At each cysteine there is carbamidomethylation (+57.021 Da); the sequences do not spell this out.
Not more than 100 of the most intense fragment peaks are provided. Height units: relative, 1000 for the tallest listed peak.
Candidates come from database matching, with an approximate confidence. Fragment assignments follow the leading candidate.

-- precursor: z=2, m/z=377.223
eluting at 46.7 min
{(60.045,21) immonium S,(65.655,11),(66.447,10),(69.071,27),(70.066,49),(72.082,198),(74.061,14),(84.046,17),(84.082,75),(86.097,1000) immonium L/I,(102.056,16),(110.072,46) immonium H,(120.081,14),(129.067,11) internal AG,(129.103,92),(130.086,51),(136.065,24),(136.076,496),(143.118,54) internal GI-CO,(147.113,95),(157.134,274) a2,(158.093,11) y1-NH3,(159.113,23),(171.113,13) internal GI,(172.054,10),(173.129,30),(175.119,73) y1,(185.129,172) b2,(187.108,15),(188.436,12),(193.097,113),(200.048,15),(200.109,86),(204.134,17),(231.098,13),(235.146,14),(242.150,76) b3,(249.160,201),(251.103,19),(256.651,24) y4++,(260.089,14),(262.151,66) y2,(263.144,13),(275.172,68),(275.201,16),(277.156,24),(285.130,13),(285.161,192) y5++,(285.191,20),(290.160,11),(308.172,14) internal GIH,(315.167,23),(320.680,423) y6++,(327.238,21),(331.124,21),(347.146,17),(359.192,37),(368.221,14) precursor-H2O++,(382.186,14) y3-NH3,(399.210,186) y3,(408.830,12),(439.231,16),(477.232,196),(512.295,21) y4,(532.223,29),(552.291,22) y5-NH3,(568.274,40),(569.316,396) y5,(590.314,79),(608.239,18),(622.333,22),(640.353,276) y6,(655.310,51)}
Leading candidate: IAGIHSR (prob. 0.98)
Chemical formula: C32H56N12O9; Calculated mass: 752.4293 Da; Share of listed intensity explained: 57%; Neutral mass: 752.431 Da

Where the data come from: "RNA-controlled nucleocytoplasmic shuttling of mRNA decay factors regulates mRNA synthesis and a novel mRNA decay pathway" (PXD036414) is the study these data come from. The sample was prepared from Saccharomyces cerevisiae. Sample conditions: treatment: anti-FLAG pull-down (bait Xrn1-FLAG); extract: SDS-PAGE in-gel tryptic digest. Cleaved with trypsin. The spectra come from Q Exactive, and fragmentation was by HCD.